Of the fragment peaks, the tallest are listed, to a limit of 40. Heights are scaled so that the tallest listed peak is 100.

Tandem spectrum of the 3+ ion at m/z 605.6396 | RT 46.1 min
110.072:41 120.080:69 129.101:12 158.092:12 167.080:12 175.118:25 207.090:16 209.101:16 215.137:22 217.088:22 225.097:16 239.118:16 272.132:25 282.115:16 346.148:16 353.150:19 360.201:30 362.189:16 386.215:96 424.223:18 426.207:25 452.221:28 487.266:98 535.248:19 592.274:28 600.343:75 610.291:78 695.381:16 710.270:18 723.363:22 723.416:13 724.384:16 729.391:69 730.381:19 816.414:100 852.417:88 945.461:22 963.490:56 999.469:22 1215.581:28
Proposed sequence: HSGAVTGLEFSELTPNR [0.99]
Mass error: +0.6 ppm
Explained intensity: 80%
Backbone bonds with an ion: 13 of 16
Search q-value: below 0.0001
Residues the ladder does not order: H1-S2, T6-G7, P15-N16
Assigned peaks: 110.07 imm. H, 120.08 imm. F, 158.09 y1-NH3, 175.12 y1, 207.09 b2-H2O, 215.14 LT internal, 225.10 b2, 272.13 y2-NH3, 282.12 b3, 353.15 b4, 362.19 b8(2+), 386.22 y3, 452.22 b5, 487.27 y4, 592.27 b7-H2O, 600.34 y5, 610.29 b7, 723.36 y13-NH3(2+), 729.39 y6, 816.41 y7, 852.42 b9, 945.46 y8-H2O, 963.49 y8, 999.47 b10, 1215.58 b12

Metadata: Embryos from imbibed half-grains were extracted in 8 M urea, digested with Lys-C and trypsin, and SDB-XC desalted. Phosphopeptides were enriched by HAMMOC titania tips and analysed by LC-MS/MS on a TripleTOF 5600. The sample: organism: Hordeum vulgare; strain: Golden Promise; material: embryo; extract: phosphopeptide enrichment (HAMMOC, titania). The proteins had been digested by trypsin. Spectra from TripleTOF 5600.